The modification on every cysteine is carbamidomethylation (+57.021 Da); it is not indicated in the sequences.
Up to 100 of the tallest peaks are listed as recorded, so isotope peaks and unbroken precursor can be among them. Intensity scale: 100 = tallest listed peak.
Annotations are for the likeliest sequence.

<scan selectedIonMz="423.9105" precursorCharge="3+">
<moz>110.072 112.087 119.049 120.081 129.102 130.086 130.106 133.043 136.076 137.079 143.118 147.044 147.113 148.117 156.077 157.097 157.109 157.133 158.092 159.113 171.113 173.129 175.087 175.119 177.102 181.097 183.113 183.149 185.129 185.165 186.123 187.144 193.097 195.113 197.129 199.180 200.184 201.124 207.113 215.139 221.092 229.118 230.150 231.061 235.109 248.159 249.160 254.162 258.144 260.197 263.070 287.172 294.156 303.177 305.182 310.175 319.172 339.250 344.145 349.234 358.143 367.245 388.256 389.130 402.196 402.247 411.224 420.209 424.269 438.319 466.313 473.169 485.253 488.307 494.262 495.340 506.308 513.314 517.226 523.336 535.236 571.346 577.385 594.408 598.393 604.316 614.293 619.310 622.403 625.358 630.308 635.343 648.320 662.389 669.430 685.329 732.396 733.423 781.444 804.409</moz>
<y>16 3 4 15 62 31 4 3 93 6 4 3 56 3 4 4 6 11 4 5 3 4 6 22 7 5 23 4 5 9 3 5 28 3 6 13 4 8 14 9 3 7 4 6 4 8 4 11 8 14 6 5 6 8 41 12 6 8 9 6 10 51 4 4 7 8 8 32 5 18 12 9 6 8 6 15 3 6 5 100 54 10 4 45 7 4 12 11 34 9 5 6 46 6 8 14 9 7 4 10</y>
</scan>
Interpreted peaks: y(1) 147.11, y(2) 248.16, y(3) 305.18, y(4) 420.21, y(5) 535.24, y(6) 648.32, y(8) 804.41, b(2) 254.16, b(3) 367.25, b(4) 466.31, b(5) 523.34, b(6) 622.40, y(1)-H2O 129.10, y(1)-NH3 130.09, y(2)-H2O 230.15, y(3)-H2O 287.17, y(4)-H2O 402.20, y(5)-H2O 517.23, y(6)-H2O 630.31, b(3)-H2O 349.23, b(3)-H2O++ 175.12, b(5)-NH3 506.31, a(3) 339.25, a(4) 438.32, a(5) 495.34, a(6) 594.41, internal VG 157.10, internal ID-CO 201.12, internal ID 229.12, internal DD 231.06, internal IDD 344.15, internal DDGT 389.13, immonium R-NH3 112.09, y(1)-H2O 13C 130.11, y(1) 13C 148.12
Peptide: RPLVGVIDDGTK
Estimated confidence: very high
Other contenders: none
PTMs: none; Theoretical neutral mass: 1268.7089 Da; Error: +0.6 ppm; Intensity explained: 56%; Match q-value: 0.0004; Precursor neutral mass: 1268.710 Da; Residues whose order the peaks leave open: R1-P2

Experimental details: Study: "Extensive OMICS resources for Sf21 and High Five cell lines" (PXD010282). Species in the dataset: Spodoptera frugiperda and Trichoplusia ni. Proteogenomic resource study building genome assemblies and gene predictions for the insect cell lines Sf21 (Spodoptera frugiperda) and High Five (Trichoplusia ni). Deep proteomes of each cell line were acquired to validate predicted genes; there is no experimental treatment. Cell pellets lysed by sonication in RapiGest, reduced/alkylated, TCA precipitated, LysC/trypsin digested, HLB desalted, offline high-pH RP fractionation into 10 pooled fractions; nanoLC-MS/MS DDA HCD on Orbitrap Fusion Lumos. The sample: strain: Sf21; material: cells; extract: tryptic peptides, high pH reversed-phase prefractionated; method: MaxQuant Andromeda peak list, HCD FTMS. Digestion was done with trypsin. These are deconvoluted peaks, so an ion of higher charge, the precursor included, can appear at its 1+ m/z.